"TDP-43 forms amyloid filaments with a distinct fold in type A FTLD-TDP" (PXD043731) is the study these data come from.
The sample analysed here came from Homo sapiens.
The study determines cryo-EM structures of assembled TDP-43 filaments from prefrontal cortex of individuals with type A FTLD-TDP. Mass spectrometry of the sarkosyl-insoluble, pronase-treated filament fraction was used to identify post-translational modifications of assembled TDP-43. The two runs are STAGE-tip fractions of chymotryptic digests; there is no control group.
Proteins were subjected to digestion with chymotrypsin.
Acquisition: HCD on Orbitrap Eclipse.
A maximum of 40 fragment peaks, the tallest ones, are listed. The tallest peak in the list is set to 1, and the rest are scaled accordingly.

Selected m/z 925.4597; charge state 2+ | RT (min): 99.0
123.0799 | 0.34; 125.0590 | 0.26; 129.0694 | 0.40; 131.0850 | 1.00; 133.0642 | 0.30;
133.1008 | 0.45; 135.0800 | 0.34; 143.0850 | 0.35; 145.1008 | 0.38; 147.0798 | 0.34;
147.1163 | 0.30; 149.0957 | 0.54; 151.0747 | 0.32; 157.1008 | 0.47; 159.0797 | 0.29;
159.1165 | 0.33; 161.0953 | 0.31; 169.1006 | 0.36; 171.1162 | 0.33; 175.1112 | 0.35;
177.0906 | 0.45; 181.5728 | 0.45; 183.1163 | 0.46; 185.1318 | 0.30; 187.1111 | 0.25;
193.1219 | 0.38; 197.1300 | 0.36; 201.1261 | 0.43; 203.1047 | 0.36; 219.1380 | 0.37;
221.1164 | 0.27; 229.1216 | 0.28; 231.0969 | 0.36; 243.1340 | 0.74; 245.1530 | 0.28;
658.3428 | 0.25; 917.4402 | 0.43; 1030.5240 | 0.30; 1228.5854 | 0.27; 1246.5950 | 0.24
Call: TKADLEMQIESLTEEL
Estimated confidence: probable, 90%
Modified residues: none; Theoretical neutral mass: 1848.9027 Da; Precursor mass error: +1.2 ppm; Intensity explained: 15%; Cleavages seen: 4 of 15; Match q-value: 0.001; From protein: Keratin, type I cytoskeletal 10 (KRT10, P13645); Organism: Homo sapiens; Neutral mass: 1848.905 Da; Order taken from the database: T1-E6, M7-Q8, E10-S11, L12-L16
Identified fragments: {"b6": 658.3428, "b8": 917.4402, "b9": 1030.5240, "b11": 1246.5950, "y2-H2O": 243.1340, "b11-H2O": 1228.5854}